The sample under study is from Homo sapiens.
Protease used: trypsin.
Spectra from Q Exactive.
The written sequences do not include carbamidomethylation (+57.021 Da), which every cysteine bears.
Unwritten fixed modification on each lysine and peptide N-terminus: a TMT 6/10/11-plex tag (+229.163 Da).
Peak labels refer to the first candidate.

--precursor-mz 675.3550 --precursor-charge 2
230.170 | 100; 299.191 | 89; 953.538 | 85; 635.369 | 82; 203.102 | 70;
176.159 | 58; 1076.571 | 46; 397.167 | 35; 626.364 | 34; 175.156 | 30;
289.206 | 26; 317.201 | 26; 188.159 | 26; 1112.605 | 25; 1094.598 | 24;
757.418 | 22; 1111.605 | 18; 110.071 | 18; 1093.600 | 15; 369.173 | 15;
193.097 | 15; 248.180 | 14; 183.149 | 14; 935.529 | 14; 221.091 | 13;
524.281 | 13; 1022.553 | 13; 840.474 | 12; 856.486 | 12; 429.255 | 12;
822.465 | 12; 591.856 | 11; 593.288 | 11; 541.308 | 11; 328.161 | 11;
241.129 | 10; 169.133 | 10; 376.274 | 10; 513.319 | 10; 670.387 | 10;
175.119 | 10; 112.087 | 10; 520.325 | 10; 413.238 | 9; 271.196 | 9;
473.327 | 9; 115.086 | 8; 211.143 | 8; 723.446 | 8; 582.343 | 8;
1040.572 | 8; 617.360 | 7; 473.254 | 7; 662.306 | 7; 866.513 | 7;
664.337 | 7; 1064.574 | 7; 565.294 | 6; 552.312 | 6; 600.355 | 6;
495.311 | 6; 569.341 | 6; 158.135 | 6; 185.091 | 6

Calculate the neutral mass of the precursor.
1348.695 Da [(m/z − 1.00728) × 2].

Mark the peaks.
y2 +PS at 203.102, y4 +PL at 413.238, y5 +R at 569.341, y6 +T at 670.387, y7 +S at 757.418, y8 +V at 856.486, y9 +P at 953.538, b1 +S(+79.97) at 397.167, b3 +PV at 593.288, y2-H2O at 185.091, y5-NH3 at 552.312, y9-H2O at 935.529, b3-H3PO4 at 495.311, b4-H3PO4 at 582.343, b4-H2O at 662.306, a1 at 369.173, a3 at 565.294, prec-H3PO4++ at 626.364, int. PVSTR at 541.308, R-NH3 immonium at 112.087, whole tag at 230.170

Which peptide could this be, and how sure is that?
S(+79.97)PVSTRPLPS [99%]

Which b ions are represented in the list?
b1 and b3.

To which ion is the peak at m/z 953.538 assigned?
At m/z 953.538 the ion is y9, which denotes the last 9 residues (PVSTRPLPS), charge 1+.